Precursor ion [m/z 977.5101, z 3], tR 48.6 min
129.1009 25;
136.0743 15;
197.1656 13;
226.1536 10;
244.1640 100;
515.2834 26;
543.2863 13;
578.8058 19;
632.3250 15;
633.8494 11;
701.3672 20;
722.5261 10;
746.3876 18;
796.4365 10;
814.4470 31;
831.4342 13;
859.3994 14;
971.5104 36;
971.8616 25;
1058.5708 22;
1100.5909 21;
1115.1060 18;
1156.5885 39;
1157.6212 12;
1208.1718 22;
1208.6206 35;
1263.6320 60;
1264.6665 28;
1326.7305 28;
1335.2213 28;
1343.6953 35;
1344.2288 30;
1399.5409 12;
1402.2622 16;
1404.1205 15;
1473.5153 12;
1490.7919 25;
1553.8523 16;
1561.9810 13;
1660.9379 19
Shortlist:
- KGSELWLGVDALGLNIYEQNDRLTPK as its M+1 isotope (confidence 65%)
- KGSELWLGVDALGLN(+0.98)IYEQNDRLTPK (confidence 20%)
Either deamidation, or the instrument picked a heavier isotope.
Protein match: Moesin (MSN, P26038) | Observed mass: 2929.508 Da (M+1 peak)
Peak assignments, taking the likeliest candidate:
ion	m/z
y1-H2O+	129.10
Y immonium	136.07
y2-H2O+	226.15
y2+	244.16
b5+	515.28
b10++	543.29
b11++	578.81
y10++	632.33
b6+	701.37
b7-H2O+	796.44
b7+	814.45
y8+	971.51
y19++	1058.57
y9+	1100.59
y20++	1115.11
b11+	1156.59
y10+	1263.63
y22++	1264.67
b13+	1326.73
b24++	1343.70
b15+	1553.85

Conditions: Sample organism: Homo sapiens. Cleaved with trypsin. Peptide fragmentation: HCD.